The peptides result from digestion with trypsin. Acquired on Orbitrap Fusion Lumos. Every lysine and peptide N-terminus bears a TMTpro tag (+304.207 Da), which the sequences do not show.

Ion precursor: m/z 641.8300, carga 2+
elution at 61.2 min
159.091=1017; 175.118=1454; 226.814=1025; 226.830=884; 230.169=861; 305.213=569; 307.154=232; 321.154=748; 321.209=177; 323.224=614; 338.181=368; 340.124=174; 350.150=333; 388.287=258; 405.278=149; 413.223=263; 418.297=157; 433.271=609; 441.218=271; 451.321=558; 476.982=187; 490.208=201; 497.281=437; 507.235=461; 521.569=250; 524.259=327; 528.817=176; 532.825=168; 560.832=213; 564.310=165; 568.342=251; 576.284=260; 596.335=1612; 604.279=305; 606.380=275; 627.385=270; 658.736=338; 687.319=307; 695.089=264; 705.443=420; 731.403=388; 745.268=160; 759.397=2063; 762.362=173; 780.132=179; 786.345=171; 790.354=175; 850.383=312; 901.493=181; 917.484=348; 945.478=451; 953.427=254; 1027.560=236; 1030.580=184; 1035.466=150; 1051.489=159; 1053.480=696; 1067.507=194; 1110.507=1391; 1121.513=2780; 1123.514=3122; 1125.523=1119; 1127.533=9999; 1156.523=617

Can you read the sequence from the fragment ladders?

The neutral mass calculated from the precursor m/z 641.8300 and charge 2+ is 1281.645 Da.

y ions read from the C-terminal end; the starting point is water plus a proton (19.018):
y1 175.118: +156.100 = R
y2 338.181: +163.063 = Y
y3 524.259: +186.078 = W
y4 687.319: +163.060 = Y
y5 850.383: +163.064 = Y
Spacing between the final y ion and MH+: 432.27 = possibly Q, or A + G, after taking off the terminal +304.21 (order not shown)

b series (read from the N-terminus; start 1.007, a proton):
b 433.271: +432.264 = possibly Q, or A + G, after taking off the terminal +304.21 (order not shown)
b 596.335: +163.064 = Y
b 759.397: +163.062 = Y
b 945.478: +186.081 = W
From the last b ion up to MH+ less water: 319.16 = possibly R + Y (order not shown)

Putting the steps together: [gap 432.264]YYWYR. This is not a full sequence.

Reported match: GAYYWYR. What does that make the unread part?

[+304.2071]-GA weighs 432.266, for the gap of 432.264.
Total: 1281.647 Da calculated, 1281.645 Da from the precursor.

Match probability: 99%
Fragment assignments: 159.091 [Imm-W], 175.118 [y1], 305.213 [intact tag], 321.154 [y2-NH3], 338.181 [y2], 405.278 [a2], 433.271 [b2], 507.235 [y3-NH3], 524.259 [y3], 568.342 [a3], 596.335 [b3], 687.319 [y4], 731.403 [a4], 759.397 [b4], 850.383 [y5], 917.484 [a5], 945.478 [b5]